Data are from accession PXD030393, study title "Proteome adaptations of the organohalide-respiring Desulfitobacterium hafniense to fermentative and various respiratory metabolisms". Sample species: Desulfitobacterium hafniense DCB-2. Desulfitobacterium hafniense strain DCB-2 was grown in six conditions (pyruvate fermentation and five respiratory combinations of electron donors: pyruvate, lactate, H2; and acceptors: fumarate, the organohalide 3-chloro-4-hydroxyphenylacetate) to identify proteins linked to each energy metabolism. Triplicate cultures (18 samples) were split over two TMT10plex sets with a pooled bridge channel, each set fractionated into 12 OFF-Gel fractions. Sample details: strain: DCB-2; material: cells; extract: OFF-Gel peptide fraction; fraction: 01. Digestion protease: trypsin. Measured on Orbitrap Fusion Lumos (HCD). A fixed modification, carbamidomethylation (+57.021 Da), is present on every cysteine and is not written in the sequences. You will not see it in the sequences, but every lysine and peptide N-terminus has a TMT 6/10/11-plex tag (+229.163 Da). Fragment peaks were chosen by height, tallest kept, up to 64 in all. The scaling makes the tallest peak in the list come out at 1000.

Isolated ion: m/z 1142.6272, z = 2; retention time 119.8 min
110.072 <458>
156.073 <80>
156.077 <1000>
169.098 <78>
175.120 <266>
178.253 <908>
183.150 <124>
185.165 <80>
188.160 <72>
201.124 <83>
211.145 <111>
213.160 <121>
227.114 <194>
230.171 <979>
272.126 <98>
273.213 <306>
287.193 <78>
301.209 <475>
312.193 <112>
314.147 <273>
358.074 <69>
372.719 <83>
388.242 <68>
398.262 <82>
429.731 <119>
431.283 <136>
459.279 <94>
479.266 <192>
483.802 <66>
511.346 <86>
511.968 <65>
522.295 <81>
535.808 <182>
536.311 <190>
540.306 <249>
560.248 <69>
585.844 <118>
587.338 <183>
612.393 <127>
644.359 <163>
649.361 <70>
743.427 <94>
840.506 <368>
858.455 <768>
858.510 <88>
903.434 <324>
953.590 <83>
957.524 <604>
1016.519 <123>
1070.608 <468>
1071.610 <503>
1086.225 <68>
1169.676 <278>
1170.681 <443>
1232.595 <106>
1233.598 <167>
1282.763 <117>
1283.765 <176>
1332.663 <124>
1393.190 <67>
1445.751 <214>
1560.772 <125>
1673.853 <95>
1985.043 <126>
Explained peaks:
m/z 175.12: y1
m/z 230.17: intact tag
m/z 273.21: a1
m/z 301.21: b1
m/z 398.26: b2
m/z 511.35: b3
m/z 560.25: y4-NH3
m/z 612.39: b4
m/z 840.51: b6
m/z 903.43: y8
m/z 953.59: b7
m/z 1016.52: y9
m/z 1232.60: y11
Peptide: APLTLDIVSEIPAGTWSER
ID confidence: 99%
Mass error: +3.7 ppm; Explained intensity: 24%; Backbone bonds with an ion: 10 of 18